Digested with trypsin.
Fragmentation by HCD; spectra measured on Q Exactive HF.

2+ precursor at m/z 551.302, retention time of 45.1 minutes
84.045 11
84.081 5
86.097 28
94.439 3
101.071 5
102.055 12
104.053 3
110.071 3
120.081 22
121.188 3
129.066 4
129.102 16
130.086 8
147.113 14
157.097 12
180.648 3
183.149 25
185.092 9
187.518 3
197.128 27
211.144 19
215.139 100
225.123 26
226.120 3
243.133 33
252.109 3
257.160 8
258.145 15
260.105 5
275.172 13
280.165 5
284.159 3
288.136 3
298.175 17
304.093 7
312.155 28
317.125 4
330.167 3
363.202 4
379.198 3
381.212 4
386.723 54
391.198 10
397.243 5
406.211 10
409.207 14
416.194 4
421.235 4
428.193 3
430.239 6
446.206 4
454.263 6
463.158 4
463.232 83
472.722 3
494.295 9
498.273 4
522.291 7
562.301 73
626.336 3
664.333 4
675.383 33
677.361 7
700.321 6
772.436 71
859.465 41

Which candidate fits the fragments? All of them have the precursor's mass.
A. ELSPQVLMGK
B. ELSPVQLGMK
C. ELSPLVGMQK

Option: C; peptide: ELSPLVGMQK. Matched b and y ions: 8 for A, 8 for B and 12 for C.

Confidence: firm, 99%
Fragment assignments: a2 215.14, y4 463.23, y5 562.30, y7 772.44, y7^2 386.72, y8 859.47, b2 243.13, y6 675.38, immonium L/I 86.10, b3-H2O 312.16, b2-H2O 225.12, internal PL-CO 183.15, internal PL 211.14, internal LSP 298.18, y1-H2O 129.10, y2-NH3 258.15, y1 147.11, b4-H2O 409.21, y2 275.17, a1 102.06, internal VG 157.10, immonium E-H2O 84.05, y3 406.21, internal SP 185.09, y1-NH3 130.09, y2-H2O 257.16, b5-H2O 522.29, y8^2 430.24, immonium Q 101.07, internal MQ 260.11, internal LSP-H2O 280.17, immonium K-NH3 84.08, internal SPLV 397.24, internal VGMQ 416.19, y4-NH3 446.21, internal GMQ 317.13, internal PLVGM 498.27, y8-H2O^2 421.24, b3 330.17, internal VGM 288.14, internal PLVGMQ 626.34, immonium M 104.05